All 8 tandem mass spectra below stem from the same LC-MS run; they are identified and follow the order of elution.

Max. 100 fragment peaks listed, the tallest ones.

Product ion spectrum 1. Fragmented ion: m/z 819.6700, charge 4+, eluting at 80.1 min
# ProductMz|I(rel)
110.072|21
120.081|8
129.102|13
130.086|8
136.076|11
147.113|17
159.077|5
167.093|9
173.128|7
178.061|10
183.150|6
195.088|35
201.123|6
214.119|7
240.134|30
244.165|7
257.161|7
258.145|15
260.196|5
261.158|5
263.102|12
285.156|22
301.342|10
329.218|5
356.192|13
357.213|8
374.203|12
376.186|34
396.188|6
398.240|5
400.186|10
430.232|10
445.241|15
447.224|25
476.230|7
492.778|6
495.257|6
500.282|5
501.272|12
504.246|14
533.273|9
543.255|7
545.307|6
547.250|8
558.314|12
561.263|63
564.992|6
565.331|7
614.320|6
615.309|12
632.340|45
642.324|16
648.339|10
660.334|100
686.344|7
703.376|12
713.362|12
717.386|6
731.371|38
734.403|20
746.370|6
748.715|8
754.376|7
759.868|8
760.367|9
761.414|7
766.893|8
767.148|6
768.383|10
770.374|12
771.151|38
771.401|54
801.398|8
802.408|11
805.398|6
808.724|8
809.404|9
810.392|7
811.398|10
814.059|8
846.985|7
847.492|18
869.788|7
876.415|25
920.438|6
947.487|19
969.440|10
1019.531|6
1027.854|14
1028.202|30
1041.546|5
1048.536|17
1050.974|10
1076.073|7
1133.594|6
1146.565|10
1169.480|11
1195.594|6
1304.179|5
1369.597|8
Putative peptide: GHPGPHSPMLDLDNDVRPSVLGHLSQTASLK
Match probability: 0.90
Modified residues: none
Bonds covered: 8 of 30
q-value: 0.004
Protein match: Exocyst complex component 2 (Exoc2, Q9D4H1)
Protein's organism: Mus musculus
Annotation: 110.072 = H immonium, 129.102 = y1-H2O, 130.086 = y1-NH3, 147.113 = y1, 167.093 = a2, 195.088 = b2, 201.123 = y4-NH3 2+, 260.196 = y2, 329.218 = y3-H2O, 492.778 = y9 2+, 564.992 = y16 3+, 565.331 = y16 3+ 13C, 717.386 = y20 3+, 734.403 = y7, 771.151 = y29 4+, 771.401 = y29 4+ 13C, 810.392 = b23 3+, 846.985 = y16 2+, 847.492 = y8, 1027.854 = y29 3+, 1146.565 = b22 2+

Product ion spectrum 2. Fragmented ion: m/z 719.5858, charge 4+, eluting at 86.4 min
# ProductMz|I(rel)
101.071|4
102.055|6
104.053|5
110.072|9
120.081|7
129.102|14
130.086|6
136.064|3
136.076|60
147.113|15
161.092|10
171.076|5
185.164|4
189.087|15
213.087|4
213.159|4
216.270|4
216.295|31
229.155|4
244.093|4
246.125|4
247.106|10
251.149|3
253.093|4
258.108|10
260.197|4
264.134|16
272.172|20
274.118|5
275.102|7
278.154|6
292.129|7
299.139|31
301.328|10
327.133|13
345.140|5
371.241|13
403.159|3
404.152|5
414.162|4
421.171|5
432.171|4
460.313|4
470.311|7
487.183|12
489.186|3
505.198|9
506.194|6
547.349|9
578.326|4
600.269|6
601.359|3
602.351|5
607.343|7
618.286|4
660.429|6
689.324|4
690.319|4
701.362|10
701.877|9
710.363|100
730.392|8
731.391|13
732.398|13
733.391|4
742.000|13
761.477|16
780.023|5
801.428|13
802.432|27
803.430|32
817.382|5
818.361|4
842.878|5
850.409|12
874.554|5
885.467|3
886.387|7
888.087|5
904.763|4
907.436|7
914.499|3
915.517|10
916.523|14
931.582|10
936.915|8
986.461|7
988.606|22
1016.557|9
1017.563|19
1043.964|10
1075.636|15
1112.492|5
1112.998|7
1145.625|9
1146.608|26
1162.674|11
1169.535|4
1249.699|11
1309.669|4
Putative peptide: YYVLLHDVTSGDEQRAESIYEEMK
Match probability: 0.90
Modified residues: none
Bonds covered: 10 of 23
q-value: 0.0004
Protein match: Trafficking protein particle complex 8 (Trappc8, A0A286YCX6)
Protein's organism: Mus musculus
Annotation: 101.071 = Q immonium, 102.055 = E immonium, 104.053 = M immonium, 110.072 = H immonium, 129.102 = y1-H2O, 130.086 = y1-NH3, 136.076 = Y immonium, 147.113 = y1, 278.154 = y2, 299.139 = a2, 327.133 = b2, 742.000 = y19 3+, 817.382 = y21 3+, 842.878 = y14 2+, 850.409 = y22 3+, 886.387 = y15 2+, 904.763 = y23 3+, 936.915 = y16 2+, 1043.964 = y18 2+, 1112.492 = y19 2+, 1112.998 = y19 2+ 13C
Likely also present: TSSSSGGLTISSLLK (2+, m/z 719.39): 189.087 = b2, 260.197 = y2, 460.313 = y4, 660.429 = y6, 761.477 = y7, 874.554 = y8, 931.582 = y9, 988.606 = y10, 1075.636 = y11, 1249.699 = y13

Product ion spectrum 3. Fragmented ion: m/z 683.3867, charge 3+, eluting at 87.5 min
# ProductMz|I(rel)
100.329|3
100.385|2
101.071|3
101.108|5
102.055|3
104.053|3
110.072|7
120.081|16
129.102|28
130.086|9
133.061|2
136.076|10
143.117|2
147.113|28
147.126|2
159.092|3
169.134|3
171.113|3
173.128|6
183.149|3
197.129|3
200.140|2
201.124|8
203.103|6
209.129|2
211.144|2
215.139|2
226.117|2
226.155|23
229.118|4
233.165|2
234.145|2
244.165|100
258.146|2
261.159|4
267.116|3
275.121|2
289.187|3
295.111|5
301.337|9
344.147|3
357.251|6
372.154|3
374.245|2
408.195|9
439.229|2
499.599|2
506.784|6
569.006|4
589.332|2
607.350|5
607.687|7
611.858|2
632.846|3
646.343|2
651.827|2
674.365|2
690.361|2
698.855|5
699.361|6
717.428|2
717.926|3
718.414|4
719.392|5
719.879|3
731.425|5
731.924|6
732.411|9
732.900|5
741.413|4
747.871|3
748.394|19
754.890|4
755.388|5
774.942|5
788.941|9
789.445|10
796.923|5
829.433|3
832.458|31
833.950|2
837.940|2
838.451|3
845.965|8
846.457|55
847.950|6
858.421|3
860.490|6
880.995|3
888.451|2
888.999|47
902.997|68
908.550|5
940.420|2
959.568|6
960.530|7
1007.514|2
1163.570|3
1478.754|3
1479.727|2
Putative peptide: LDDMINRPRWVVPVLPK
Match probability: 0.99
Modified residues: none
Bonds covered: 9 of 16
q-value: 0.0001
Protein match: Ubiquitin carboxyl-terminal hydrolase 9X (Usp9x, P70398)
Protein's organism: Mus musculus
Annotation: 101.108 = K immonium, 104.053 = M immonium, 129.102 = y1-H2O, 130.086 = y1-NH3, 147.113 = y1, 159.092 = W immonium, 169.134 = int VP-CO, 183.149 = int LP-CO, 197.129 = int VP, 201.124 = a2, 211.144 = int LP, 226.155 = y2-H2O, 229.118 = b2, 244.165 = y2, 344.147 = b3, 357.251 = y3, 569.006 = y14 3+, 607.350 = y15 3+, 607.687 = y15 3+ 13C, 698.855 = b11 2+, 699.361 = b11 2+ 13C, 748.394 = b12 2+, 796.923 = b13 2+, 837.940 = b14-NH3 2+, 846.457 = b14 2+, 858.421 = b7, 902.997 = b15 2+, 1478.754 = b12-NH3

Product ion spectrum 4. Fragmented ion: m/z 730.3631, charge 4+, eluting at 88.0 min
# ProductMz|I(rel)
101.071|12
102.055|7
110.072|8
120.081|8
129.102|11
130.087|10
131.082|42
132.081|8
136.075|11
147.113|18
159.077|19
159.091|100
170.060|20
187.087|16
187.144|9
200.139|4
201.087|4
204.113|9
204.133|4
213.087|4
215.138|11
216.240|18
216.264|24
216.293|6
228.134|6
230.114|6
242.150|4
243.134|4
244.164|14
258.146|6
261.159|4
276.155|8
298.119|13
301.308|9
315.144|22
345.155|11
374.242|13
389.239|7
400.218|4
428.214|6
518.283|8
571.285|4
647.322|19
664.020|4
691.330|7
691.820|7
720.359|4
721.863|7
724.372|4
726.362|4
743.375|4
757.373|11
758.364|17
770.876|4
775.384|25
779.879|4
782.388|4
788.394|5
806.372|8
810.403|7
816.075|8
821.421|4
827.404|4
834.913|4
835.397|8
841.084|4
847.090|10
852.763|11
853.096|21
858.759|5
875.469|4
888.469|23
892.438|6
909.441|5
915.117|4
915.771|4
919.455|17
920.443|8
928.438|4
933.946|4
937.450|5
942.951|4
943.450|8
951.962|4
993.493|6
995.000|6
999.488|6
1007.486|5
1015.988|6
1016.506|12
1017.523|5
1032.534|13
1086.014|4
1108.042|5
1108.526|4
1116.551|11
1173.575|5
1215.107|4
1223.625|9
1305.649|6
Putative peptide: SAWQTLNEFARAHTSTTQLQEELEK
Match probability: 0.99
Modified residues: none
Bonds covered: 15 of 24
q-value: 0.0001
Protein match: SEC23-interacting protein (Sec23ip, Q6NZC7)
Protein's organism: Mus musculus
Annotation: 101.071 = Q immonium, 102.055 = E immonium, 110.072 = H immonium, 120.081 = F immonium, 129.102 = y1-H2O, 130.087 = y1-NH3, 131.082 = a2, 147.113 = y1, 159.077 = b2, 159.091 = W immonium, 187.144 = int TL-CO, 200.139 = int LN-CO, 215.138 = int TL, 228.134 = int LN, 230.114 = int QT, 242.150 = int QL, 243.134 = int EL, 258.146 = y2-H2O, 276.155 = y2, 315.144 = int WQ, 345.155 = b3, 389.239 = y3, 518.283 = y4, 647.322 = y5, 757.373 = y6-H2O, 758.364 = y6-NH3, 775.384 = y6, 782.388 = y20 3+, 816.075 = y21 3+, 858.759 = y22 3+, 888.469 = y7, 892.438 = b16-H2O 2+, 942.951 = b17-H2O 2+, 943.450 = b17-NH3 2+, 951.962 = b17 2+, 995.000 = y17 2+, 999.488 = y8-NH3, 1007.486 = b18-NH3 2+, 1015.988 = b18 2+, 1016.506 = y8, 1108.042 = y19-NH3 2+, 1116.551 = y19 2+, 1215.107 = y21-NH3 2+, 1223.625 = y21 2+, 1305.649 = y11
Likely also present: AENLLLDADMNIK (2+, m/z 730.38): 201.087 = b2, 374.242 = y3, 428.214 = b4, 806.372 = y7, 919.455 = y8, 1032.534 = y9

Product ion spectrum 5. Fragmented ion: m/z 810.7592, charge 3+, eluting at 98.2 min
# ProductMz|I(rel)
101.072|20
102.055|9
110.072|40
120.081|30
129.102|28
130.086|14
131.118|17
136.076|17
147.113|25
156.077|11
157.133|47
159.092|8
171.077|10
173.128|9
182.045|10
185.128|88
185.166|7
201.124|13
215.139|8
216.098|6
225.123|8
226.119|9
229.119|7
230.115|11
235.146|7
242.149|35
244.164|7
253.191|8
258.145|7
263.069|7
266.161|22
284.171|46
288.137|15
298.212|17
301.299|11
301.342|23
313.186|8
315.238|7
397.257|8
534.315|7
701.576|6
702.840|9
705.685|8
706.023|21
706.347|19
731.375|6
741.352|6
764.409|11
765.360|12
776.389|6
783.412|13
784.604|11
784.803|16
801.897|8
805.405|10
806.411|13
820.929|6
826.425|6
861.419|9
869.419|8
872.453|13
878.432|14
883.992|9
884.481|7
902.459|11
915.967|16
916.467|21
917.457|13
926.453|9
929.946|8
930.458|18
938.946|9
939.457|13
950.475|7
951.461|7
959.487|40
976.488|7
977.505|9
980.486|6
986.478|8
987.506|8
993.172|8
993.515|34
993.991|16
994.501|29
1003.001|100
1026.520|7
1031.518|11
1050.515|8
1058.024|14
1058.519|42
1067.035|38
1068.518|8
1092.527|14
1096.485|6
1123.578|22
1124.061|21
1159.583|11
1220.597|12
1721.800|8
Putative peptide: LALQSSSCLSLFRDEVFHIHK
Match probability: 0.99
Modified residues: none
Bonds covered: 11 of 20
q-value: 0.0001
Protein match: Nck-associated protein 1 (Nckap1, P28660)
Protein's organism: Mus musculus
Annotation: 101.072 = Q immonium, 102.055 = E immonium, 110.072 = H immonium, 120.081 = F immonium, 129.102 = y1-H2O, 130.086 = y1-NH3, 147.113 = y1, 157.133 = a2, 173.128 = int LS-CO, 185.128 = b2, 201.124 = int LS, 216.098 = int QS, 229.119 = int EV, 242.149 = int LQ, 266.161 = y2-H2O, 284.171 = y2, 298.212 = b3, 313.186 = int ALQ, 397.257 = y3, 534.315 = y4, 764.409 = y12 2+, 872.453 = y14 2+, 915.967 = y15 2+, 916.467 = y15 2+ 13C, 950.475 = y16-H2O 2+, 959.487 = y16 2+, 993.991 = y17-H2O 2+, 994.501 = y17-H2O 2+ 13C, 1003.001 = y17 2+, 1058.024 = y18-H2O 2+, 1058.519 = y18-NH3 2+, 1067.035 = y18 2+, 1123.578 = y19 2+

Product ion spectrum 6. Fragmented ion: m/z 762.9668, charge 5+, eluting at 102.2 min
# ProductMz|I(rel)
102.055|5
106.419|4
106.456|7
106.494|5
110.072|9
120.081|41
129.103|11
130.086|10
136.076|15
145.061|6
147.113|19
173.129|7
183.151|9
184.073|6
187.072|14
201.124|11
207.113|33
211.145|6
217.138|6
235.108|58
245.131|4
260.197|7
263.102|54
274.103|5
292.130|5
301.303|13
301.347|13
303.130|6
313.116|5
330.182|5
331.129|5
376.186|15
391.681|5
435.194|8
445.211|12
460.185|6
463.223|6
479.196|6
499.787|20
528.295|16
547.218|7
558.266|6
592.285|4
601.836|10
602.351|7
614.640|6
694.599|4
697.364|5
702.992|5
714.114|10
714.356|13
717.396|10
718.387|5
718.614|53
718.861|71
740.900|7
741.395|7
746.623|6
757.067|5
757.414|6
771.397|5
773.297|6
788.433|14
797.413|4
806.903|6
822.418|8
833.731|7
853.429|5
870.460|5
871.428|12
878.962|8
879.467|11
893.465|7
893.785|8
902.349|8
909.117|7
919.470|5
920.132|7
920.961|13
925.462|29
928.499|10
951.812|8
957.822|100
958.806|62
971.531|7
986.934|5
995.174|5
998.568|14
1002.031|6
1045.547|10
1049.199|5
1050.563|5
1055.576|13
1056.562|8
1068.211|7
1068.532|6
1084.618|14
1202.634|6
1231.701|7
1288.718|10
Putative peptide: DFISFGSGEPPASEYHSFVLYHNNSPRWSELLK
Match probability: 0.90
Modified residues: none
Bonds covered: 14 of 32
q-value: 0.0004
Protein match: Dedicator of cytokinesis protein 4 (Dock4, P59764)
Protein's organism: Mus musculus
Annotation: 102.055 = E immonium, 110.072 = H immonium, 120.081 = F immonium, 129.103 = y1-H2O, 130.086 = y1-NH3, 136.076 = Y immonium, 147.113 = y1, 235.108 = a2, 260.197 = y2, 263.102 = b2, 274.103 = int SGE, 292.130 = int SFG, 376.186 = b3, 445.211 = b4-H2O, 463.223 = b4, 592.285 = b5-H2O, 697.364 = y17 3+, 740.900 = y12 2+, 741.395 = y12 2+ 13C, 757.414 = y6-H2O, 797.413 = y19 3+, 822.418 = y13 2+, 870.460 = y14-NH3 2+, 878.962 = y14 2+, 879.467 = y14 2+ 13C, 925.462 = y23 3+, 928.499 = y15 2+, 957.822 = y24 3+, 1002.031 = y16 2+, 1045.547 = y17 2+
Likely also present: EAGFLRPVTIFGPIADVAREK (3+, m/z 762.76): 717.396 = y6, 788.433 = y7, 971.531 = b9, 998.568 = y9, 1084.618 = b10

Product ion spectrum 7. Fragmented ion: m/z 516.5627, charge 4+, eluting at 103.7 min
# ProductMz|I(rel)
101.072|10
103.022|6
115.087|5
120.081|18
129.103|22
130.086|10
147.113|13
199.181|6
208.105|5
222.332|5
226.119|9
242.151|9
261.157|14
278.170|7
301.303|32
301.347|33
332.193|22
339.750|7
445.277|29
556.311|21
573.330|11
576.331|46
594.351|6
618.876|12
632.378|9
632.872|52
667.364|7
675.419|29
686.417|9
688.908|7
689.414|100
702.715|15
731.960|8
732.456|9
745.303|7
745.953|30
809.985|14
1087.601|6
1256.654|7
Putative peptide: SLRPAVERLELLLQIANK
Match probability: 0.90
Modified residues: none
Bonds covered: 8 of 17
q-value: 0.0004
Protein match: Microtubule-actin cross-linking factor 1, isoforms 1/2/3/4 (Macf1, Q9QXZ0)
Protein's organism: Mus musculus
Annotation: 101.072 = Q immonium, 129.103 = y1-H2O, 130.086 = y1-NH3, 147.113 = y1, 242.151 = int LQ, 261.157 = y2, 332.193 = y3, 445.277 = y4, 556.311 = y5-NH3, 573.330 = y5, 576.331 = b10 2+, 632.872 = b11 2+, 686.417 = y6, 689.414 = b12 2+, 745.953 = b13 2+, 809.985 = b14 2+

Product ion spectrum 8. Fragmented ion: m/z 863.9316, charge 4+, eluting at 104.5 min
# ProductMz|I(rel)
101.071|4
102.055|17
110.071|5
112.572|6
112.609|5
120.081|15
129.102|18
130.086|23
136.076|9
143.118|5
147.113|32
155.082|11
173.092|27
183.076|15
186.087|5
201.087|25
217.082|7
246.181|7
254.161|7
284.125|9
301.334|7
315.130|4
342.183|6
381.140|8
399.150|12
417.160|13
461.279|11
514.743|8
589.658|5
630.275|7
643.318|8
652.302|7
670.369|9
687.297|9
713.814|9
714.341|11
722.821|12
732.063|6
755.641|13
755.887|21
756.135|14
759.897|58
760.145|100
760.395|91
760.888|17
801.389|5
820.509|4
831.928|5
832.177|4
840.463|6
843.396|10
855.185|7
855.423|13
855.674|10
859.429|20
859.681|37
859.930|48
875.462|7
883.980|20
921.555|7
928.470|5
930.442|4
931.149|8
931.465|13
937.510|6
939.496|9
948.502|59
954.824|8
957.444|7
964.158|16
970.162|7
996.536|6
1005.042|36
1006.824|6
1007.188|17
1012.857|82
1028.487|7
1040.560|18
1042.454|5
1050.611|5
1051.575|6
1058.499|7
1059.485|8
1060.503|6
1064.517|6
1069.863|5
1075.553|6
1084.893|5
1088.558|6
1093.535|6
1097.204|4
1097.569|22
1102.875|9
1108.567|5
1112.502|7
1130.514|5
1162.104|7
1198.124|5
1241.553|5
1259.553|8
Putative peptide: EATDPRPYEAENAIESWRTSVETALRAYVK
Match probability: 0.99
Modified residues: none
Bonds covered: 19 of 29
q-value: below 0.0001
Protein match: F-actin-capping protein subunit alpha-2 (Capza2, P47754)
Protein's organism: Mus musculus
Annotation: 102.055 = a1, 129.102 = y1-H2O, 130.086 = y1-NH3, 136.076 = Y immonium, 147.113 = y1, 173.092 = a2, 183.076 = b2-H2O, 186.087 = int NA, 201.087 = b2, 217.082 = int TD, 246.181 = y2, 254.161 = int PR, 284.125 = b3-H2O, 315.130 = int AEN, 399.150 = b4-H2O, 417.160 = b4, 461.279 = y8 2+, 589.658 = y15 3+, 630.275 = b11 2+, 643.318 = int PRPYE, 652.302 = b6-H2O, 670.369 = y17 3+, 687.297 = b12 2+, 713.814 = b13-H2O 2+, 722.821 = b13 2+, 732.063 = y19 3+, 820.509 = y7, 840.463 = y14 2+, 859.429 = precursor-H2O 4+, 859.681 = precursor-NH3 4+, 859.930 = precursor-NH3 4+ 13C, 875.462 = y15-NH3 2+, 883.980 = y15 2+, 921.555 = y8, 928.470 = y24 3+, 930.442 = b8, 939.496 = y16-H2O 2+, 948.502 = y16 2+, 996.536 = y17-NH3 2+, 1005.042 = y17 2+, 1012.857 = y26 3+, 1040.560 = y18 2+, 1042.454 = b9-NH3, 1050.611 = y9, 1058.499 = b18 2+, 1059.485 = b9, 1069.863 = b28 3+, 1084.893 = y28 3+, 1088.558 = y19-H2O 2+, 1097.569 = y19 2+, 1102.875 = b29 3+, 1108.567 = y29 3+, 1112.502 = b10-H2O, 1130.514 = b10, 1162.104 = y20 2+, 1241.553 = b11-H2O, 1259.553 = b11

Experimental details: Sampled organism(s): Mus musculus. Recorded for this sample: strain: C57BL/10J; extract: SDS lysate, MED FASP LysC and trypsin digest. Digested with trypsin. The mass spectrometer used was Q Exactive HF, with HCD as the fragmentation method.